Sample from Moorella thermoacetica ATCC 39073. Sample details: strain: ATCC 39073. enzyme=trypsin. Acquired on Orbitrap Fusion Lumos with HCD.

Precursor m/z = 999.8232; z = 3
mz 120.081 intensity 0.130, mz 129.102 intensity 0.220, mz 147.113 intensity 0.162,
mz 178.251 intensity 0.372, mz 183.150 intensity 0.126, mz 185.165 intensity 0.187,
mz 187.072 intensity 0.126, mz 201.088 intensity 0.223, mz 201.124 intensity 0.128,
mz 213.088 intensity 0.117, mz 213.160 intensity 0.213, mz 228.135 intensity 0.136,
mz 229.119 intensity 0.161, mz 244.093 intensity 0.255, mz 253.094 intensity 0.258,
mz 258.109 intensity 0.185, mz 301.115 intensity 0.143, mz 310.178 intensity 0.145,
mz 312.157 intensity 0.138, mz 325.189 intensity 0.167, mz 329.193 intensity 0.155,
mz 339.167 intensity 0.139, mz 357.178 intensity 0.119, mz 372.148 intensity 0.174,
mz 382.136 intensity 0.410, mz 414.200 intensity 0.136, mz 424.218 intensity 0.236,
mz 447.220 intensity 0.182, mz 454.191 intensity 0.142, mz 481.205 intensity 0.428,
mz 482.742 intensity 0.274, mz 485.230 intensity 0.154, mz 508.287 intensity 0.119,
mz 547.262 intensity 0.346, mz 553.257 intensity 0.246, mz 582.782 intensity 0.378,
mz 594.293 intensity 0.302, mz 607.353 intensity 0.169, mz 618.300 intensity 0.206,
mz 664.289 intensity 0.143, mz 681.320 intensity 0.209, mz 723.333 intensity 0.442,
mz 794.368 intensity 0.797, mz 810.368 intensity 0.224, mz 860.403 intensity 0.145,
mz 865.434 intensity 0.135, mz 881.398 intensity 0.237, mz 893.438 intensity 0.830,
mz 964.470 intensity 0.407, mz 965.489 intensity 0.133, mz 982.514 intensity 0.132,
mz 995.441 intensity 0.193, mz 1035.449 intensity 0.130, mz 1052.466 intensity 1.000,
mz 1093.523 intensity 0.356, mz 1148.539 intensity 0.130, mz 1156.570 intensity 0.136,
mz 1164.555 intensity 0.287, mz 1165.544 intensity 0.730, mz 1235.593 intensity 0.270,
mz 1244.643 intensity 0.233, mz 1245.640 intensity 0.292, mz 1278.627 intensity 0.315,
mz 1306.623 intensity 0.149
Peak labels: {"147.113": "y1", "310.178": "y2", "424.218": "y3", "553.257": "y4", "681.320": "y5", "810.368": "y6", "881.398": "y7", "995.441": "y8", "1052.466": "y9", "1165.544": "y10", "1278.627": "y11", "253.094": "b2", "382.136": "b3", "481.205": "b4", "594.293": "b5", "723.333": "b6", "794.368": "b7", "893.438": "b8", "447.220": "b8(2+)", "964.470": "b9", "482.742": "b9(2+)", "1093.523": "b10", "547.262": "b10(2+)", "1164.555": "b11", "582.782": "b11(2+)", "1235.593": "b12", "618.300": "b12(2+)", "1306.623": "b13", "860.403": "b17(2+)", "129.102": "y1-H2O", "664.289": "y5-NH3", "1035.449": "y9-NH3", "1148.539": "y10-NH3", "185.165": "VL-CO internal", "187.072": "GE internal", "201.088": "EA internal", "201.124": "EV-CO internal", "213.160": "VL internal", "228.135": "NL internal", "229.119": "EV internal", "244.093": "EN internal", "258.109": "EQ internal", "301.115": "GEN internal", "339.167": "ENL-H2O internal", "357.178": "ENL internal", "414.200": "GENL internal"}
Suggested sequence: DHEVLEAVAEAAAGENLLLGNAEQENYK (near certain, 99%)
Mods: none | Calculated monoisotopic mass: 2996.4363 Da | Error: +3.8 ppm | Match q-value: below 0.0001 | Protein match: Corrinoid/iron-sulfur protein small subunit (acsD, Q07341) | Location: 143-170 | Organism: Moorella thermoacetica | Neutral mass: 2996.448 Da